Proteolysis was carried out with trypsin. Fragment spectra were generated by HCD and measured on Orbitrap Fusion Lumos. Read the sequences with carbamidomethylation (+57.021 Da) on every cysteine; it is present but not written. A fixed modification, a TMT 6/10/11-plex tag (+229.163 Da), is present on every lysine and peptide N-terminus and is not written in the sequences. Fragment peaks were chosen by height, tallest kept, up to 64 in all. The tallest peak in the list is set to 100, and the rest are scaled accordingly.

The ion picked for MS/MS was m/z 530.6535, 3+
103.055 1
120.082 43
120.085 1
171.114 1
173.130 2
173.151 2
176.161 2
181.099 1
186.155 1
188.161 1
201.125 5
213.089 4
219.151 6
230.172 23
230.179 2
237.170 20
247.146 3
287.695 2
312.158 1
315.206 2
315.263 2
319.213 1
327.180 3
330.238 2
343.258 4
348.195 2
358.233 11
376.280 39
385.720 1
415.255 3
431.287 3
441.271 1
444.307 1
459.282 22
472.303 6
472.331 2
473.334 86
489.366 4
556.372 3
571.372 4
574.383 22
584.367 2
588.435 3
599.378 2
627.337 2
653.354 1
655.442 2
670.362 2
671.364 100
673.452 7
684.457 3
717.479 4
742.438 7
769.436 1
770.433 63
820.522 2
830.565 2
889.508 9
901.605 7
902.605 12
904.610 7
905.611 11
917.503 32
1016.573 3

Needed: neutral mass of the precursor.
1588.939 Da, found by subtracting 1.00728 from the m/z and multiplying the difference by 3.

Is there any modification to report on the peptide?
No, there is none to report.

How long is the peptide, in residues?
Residues: 10.

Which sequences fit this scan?
#1 QTPDVFVTPK - almost certain, 99%

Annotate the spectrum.
120.082 = imm. F | 173.130 = int(VT-CO) | 201.125 = int(VT) | 213.089 = int(PD) | 219.151 = int(VF-CO) | 230.172 = whole tag | 237.170 = y2^2 | 247.146 = int(VF) | 287.695 = y3^2 | 312.158 = int(PDV) | 330.238 = a1 | 348.195 = int(FVT) | 358.233 = b1 | 376.280 = y1 | 431.287 = a2 | 441.271 = b2-H2O | 459.282 = b2 | 473.334 = y2 | 556.372 = y3-H2O | 574.383 = y3 | 653.354 = b4-H2O | 655.442 = y4-H2O | 671.364 = b4 | 673.452 = y4 | 742.438 = a5 | 770.433 = b5 | 820.522 = y5 | 889.508 = a6 | 917.503 = b6 | 1016.573 = b7

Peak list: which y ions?
y1, y2, y3, y4 and y5.

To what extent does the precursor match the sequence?
The calculated m/z comes out at 530.6483, for an error of +9.8 ppm.